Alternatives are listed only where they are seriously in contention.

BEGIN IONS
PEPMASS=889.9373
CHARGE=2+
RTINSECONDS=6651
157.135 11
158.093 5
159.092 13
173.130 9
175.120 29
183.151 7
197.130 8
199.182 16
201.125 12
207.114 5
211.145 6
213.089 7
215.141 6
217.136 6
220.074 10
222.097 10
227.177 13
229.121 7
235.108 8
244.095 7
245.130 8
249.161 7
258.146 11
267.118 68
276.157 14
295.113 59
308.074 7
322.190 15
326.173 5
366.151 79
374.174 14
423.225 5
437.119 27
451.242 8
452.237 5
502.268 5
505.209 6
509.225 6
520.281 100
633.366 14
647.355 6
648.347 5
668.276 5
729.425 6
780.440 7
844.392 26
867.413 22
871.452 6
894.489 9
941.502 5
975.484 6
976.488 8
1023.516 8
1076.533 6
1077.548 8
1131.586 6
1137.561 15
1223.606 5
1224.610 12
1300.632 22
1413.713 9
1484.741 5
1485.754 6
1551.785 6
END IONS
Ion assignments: 276.157: y2 +EK | 423.225: y3 +F | 520.281: y4 +P | 633.366: y5 +L | 780.440: y6 +F | 894.489: y7 +N | 1023.516: y8 +E | 1137.561: y9 +N | 1300.632: y10 +Y | 1413.713: y11 +I | 1484.741: y12 +A | 295.113: b2 +MY | 366.151: b3 +A | 258.146: y2-H2O | 502.268: y4-H2O | 267.118: a2 | 183.151: internal-LP-CO | 207.114: internal-YA-CO | 211.145: internal-LP | 217.136: internal-PF-CO | 235.108: internal-YA | 244.095: internal-NE | 245.130: internal-PF | 374.174: internal-PFE | 505.209: internal-NENF | 1485.754: y12 M+1
Interpretation: MYAIYNENFLPFEK, probability 0.90
Formula: C85H119N17O23S
Matched intensity: 58%
Backbone bonds with an ion: 11 of 13
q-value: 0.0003
Measured neutral mass: 1777.860 Da
Order taken from the database: M1-Y2, E13-K14

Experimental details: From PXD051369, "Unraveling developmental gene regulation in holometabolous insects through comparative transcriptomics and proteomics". In terms of species, the sample is from Bombyx mori. The sample: material: whole animal; time: egg, freshly laid (white); stage: egg. The protease here was trypsin. Instrument = Orbitrap Exploris 480; fragmentation = HCD.